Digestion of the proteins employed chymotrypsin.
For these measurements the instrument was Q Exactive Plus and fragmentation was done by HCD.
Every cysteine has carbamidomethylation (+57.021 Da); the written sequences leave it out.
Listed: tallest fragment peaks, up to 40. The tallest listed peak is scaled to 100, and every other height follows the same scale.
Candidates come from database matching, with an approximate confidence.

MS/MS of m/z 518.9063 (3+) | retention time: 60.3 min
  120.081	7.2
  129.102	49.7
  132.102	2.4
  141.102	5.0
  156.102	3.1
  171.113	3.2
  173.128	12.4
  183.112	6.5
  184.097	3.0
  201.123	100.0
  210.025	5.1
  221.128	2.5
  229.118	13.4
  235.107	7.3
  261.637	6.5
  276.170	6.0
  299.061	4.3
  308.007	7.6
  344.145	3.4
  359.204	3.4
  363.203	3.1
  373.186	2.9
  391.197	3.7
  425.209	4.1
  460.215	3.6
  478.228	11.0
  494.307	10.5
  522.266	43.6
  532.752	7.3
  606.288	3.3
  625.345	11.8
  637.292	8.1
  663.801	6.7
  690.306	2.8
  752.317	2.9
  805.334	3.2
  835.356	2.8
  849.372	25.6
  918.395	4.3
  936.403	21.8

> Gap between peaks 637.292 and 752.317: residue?
Measured gap 115.025 versus residue mass 115.027: a match to aspartate (D).

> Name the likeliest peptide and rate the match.
DLDFKSPDDPSRY
Confidence: confident

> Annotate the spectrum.
120.08  immonium F
201.12  a2
229.12  b2
261.64  y4 2+
276.17  int(FK)
344.15  b3
363.20  int(FKS)
391.20  int(DFK)
425.21  y3
478.23  int(DFKS)
522.27  y4
532.75  y9 2+
606.29  y10 2+
637.29  y5
663.80  y11 2+
752.32  y6
849.37  y7
918.40  y8-H2O
936.40  y8

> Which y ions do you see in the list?
y3, y4, y5, y6, y7, y8, y9, y10 and y11.

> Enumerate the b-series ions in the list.
b2 and b3.

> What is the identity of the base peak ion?
It is a2 at m/z 201.123: the first 2 residues (DL), charge 1+, minus CO.

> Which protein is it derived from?
Alpha-enolase (ENO1, P06733), residues 258 to 270.